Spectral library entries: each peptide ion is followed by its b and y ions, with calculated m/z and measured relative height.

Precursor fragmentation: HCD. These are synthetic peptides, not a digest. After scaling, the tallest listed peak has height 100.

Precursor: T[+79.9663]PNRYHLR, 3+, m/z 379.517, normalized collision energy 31
mz: 175.119 | rel_int: 26.00 | assignment: y1
mz: 213.135 | rel_int: 4.00 | assignment: y3 2+
mz: 288.203 | rel_int: 16.00 | assignment: y2
mz: 294.666 | rel_int: 1.00 | assignment: y4 2+
mz: 372.717 | rel_int: 8.00 | assignment: y5 2+
mz: 425.262 | rel_int: 11.00 | assignment: y3
mz: 429.738 | rel_int: 48.00 | assignment: y6 2+
mz: 478.265 | rel_int: 100.00 | assignment: y7 2+
mz: 588.325 | rel_int: 12.00 | assignment: y4

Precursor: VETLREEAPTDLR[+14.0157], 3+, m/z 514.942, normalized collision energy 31
mz: 189.135 | rel_int: 4.00 | assignment: y1
mz: 229.118 | rel_int: 17.00 | assignment: b2
mz: 302.219 | rel_int: 50.98 | assignment: y2
mz: 308.177 | rel_int: 21.00 | assignment: y5 2+
mz: 330.166 | rel_int: 2.00 | assignment: b3
mz: 417.246 | rel_int: 4.00 | assignment: y3
mz: 429.222 | rel_int: 2.00 | assignment: b7 2+
mz: 518.293 | rel_int: 9.00 | assignment: y4
mz: 550.788 | rel_int: 3.00 | assignment: y9 2+
mz: 607.330 | rel_int: 7.00 | assignment: y10 2+
mz: 615.346 | rel_int: 25.00 | assignment: y5
mz: 657.854 | rel_int: 100.00 | assignment: y11 2+
mz: 686.383 | rel_int: 5.00 | assignment: y6
mz: 722.376 | rel_int: 52.00 | assignment: y12 2+
mz: 728.394 | rel_int: 1.00 | assignment: b6
mz: 815.426 | rel_int: 1.00 | assignment: y7
mz: 857.436 | rel_int: 9.00 | assignment: b7
mz: 928.473 | rel_int: 12.00 | assignment: b8
mz: 944.468 | rel_int: 2.00 | assignment: y8

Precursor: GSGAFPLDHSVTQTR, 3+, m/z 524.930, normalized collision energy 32
mz: 145.061 | rel_int: 9.00 | assignment: b2
mz: 175.119 | rel_int: 6.00 | assignment: y1
mz: 202.082 | rel_int: 3.00 | assignment: b3
mz: 273.119 | rel_int: 6.00 | assignment: b4
mz: 276.167 | rel_int: 1.00 | assignment: y2
mz: 404.225 | rel_int: 1.00 | assignment: y3
mz: 414.720 | rel_int: 8.00 | assignment: y7 2+
mz: 472.233 | rel_int: 9.00 | assignment: y8 2+
mz: 505.273 | rel_int: 9.00 | assignment: y4
mz: 528.775 | rel_int: 8.00 | assignment: y9 2+
mz: 577.302 | rel_int: 100.00 | assignment: y10 2+
mz: 604.341 | rel_int: 8.00 | assignment: y5
mz: 650.836 | rel_int: 37.99 | assignment: y11 2+
mz: 686.354 | rel_int: 4.00 | assignment: y12 2+
mz: 691.373 | rel_int: 18.99 | assignment: y6
mz: 714.865 | rel_int: 18.01 | assignment: y13 2+
mz: 828.432 | rel_int: 12.00 | assignment: y7
mz: 943.459 | rel_int: 12.00 | assignment: y8
mz: 1056.543 | rel_int: 5.00 | assignment: y9
mz: 1153.596 | rel_int: 5.00 | assignment: y10

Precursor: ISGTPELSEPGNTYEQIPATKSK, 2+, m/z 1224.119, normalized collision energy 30
mz: 201.123 | rel_int: 3.00 | assignment: b2
mz: 234.145 | rel_int: 2.00 | assignment: y2
mz: 258.145 | rel_int: 1.00 | assignment: b3
mz: 359.193 | rel_int: 6.00 | assignment: b4
mz: 362.240 | rel_int: 5.00 | assignment: y3
mz: 463.287 | rel_int: 7.00 | assignment: y4
mz: 534.325 | rel_int: 3.00 | assignment: y5
mz: 585.288 | rel_int: 11.00 | assignment: b6
mz: 631.377 | rel_int: 100.00 | assignment: y6
mz: 698.372 | rel_int: 5.00 | assignment: b7
mz: 744.461 | rel_int: 10.00 | assignment: y7
mz: 767.399 | rel_int: 9.00 | assignment: y14 2+
mz: 785.404 | rel_int: 3.00 | assignment: b8
mz: 872.520 | rel_int: 5.00 | assignment: y8
mz: 875.436 | rel_int: 2.00 | assignment: y16 2+
mz: 914.447 | rel_int: 11.00 | assignment: b9
mz: 931.978 | rel_int: 3.00 | assignment: y17 2+
mz: 1001.563 | rel_int: 5.00 | assignment: y9
mz: 1045.026 | rel_int: 38.99 | assignment: y19 2+
mz: 1095.550 | rel_int: 2.00 | assignment: y20 2+
mz: 1124.061 | rel_int: 5.00 | assignment: y21 2+
mz: 1164.626 | rel_int: 6.00 | assignment: y10
mz: 1167.577 | rel_int: 4.00 | assignment: y22 2+
mz: 1265.674 | rel_int: 5.00 | assignment: y11
mz: 1283.611 | rel_int: 1.00 | assignment: b13
mz: 1379.717 | rel_int: 1.00 | assignment: y12
mz: 1436.738 | rel_int: 3.00 | assignment: y13
mz: 1533.791 | rel_int: 54.98 | assignment: y14
mz: 1662.833 | rel_int: 6.00 | assignment: y15
mz: 1749.865 | rel_int: 12.00 | assignment: y16
mz: 1816.860 | rel_int: 3.00 | assignment: b17
mz: 1862.949 | rel_int: 2.00 | assignment: y17

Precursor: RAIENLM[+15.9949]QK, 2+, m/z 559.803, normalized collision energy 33
mz: 147.113 | rel_int: 37.99 | assignment: y1
mz: 275.171 | rel_int: 23.00 | assignment: y2
mz: 292.661 | rel_int: 3.00 | assignment: b5 2+
mz: 341.230 | rel_int: 10.00 | assignment: b3
mz: 349.203 | rel_int: 9.00 | assignment: b6 2+
mz: 422.207 | rel_int: 20.00 | assignment: y3
mz: 422.721 | rel_int: 7.00 | assignment: b7 2+
mz: 470.272 | rel_int: 28.00 | assignment: b4
mz: 535.291 | rel_int: 5.00 | assignment: y4
mz: 584.315 | rel_int: 87.99 | assignment: b5
mz: 649.334 | rel_int: 5.00 | assignment: y5
mz: 697.399 | rel_int: 100.00 | assignment: b6
mz: 844.435 | rel_int: 64.99 | assignment: b7
mz: 891.460 | rel_int: 5.00 | assignment: y7
mz: 972.493 | rel_int: 15.00 | assignment: b8